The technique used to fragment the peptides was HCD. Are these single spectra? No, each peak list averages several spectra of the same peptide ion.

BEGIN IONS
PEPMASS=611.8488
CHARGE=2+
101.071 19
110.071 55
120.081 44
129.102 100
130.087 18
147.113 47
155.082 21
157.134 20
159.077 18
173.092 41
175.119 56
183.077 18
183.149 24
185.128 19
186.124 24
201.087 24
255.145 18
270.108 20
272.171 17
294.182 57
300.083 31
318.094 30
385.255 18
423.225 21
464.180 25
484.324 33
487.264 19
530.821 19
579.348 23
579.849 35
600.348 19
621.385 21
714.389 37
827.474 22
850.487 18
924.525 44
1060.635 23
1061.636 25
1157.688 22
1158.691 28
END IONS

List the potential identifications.
IANPLNLSPQR
Match confidence: firm

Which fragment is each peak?
* 101.071 = immonium Q
* 157.134 = a2
* 175.119 = y1
* 185.128 = b2
* 487.264 = y4
* 600.348 = y5
* 714.389 = y6
* 827.474 = y7
* 924.525 = y8

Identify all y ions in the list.
y1, y4, y5, y6, y7 and y8.

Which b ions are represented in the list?
b2.

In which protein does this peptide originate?
DNA mismatch repair protein MutS (mutS, P23909), residues 597 to 607.